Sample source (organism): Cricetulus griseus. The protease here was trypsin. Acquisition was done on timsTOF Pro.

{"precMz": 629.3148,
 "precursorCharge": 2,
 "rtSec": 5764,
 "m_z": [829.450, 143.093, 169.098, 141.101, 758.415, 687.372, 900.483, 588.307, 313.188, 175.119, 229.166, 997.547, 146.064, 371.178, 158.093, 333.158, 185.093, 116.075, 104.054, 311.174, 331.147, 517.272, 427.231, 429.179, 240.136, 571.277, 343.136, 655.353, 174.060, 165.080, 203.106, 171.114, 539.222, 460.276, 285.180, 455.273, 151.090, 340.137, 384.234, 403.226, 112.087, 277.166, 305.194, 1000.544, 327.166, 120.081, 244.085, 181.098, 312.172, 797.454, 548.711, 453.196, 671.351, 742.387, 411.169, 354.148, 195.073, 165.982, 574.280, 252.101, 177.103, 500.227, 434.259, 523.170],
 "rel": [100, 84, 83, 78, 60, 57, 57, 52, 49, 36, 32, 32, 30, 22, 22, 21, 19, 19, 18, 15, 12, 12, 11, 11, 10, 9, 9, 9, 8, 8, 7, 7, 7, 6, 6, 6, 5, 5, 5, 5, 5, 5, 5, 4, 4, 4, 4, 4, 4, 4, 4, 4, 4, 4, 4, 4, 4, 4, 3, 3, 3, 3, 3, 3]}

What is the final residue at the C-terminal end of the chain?
Arginine, i.e. R.

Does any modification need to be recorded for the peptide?
Yes (acetylation on the N-terminus).

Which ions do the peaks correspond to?
104.054 M immonium | 112.087 R-NH3 immonium | 141.101 internal PA-CO | 146.064 a1 | 158.093 y1-NH3 | 169.098 internal PA | 171.114 internal AV | 174.060 b1 | 175.119 y1 | 185.093 internal SP | 240.136 internal PAA | 313.188 internal AAAV | 327.166 internal SPAA | 340.137 b3-H2O | 403.226 y3 | 411.169 b4-H2O | 429.179 b4 | 500.227 b5 | 517.272 y5 | 571.277 y6-NH3 | 588.307 y6 | 687.372 y7 | 758.415 y8 | 829.450 y9 | 900.483 y10 | 997.547 y11

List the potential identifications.
[Acetyl]-MSPAAAVAGGVER
Estimated confidence: almost certain, 99%
Competing matches: none found

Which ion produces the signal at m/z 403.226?
That's y3 at m/z 403.226, in other words the last 3 residues (VER), charge 1+.

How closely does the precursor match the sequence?
-2.6 ppm, based on a calculated m/z of 629.3164.

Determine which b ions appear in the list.
b1, b4 and b5.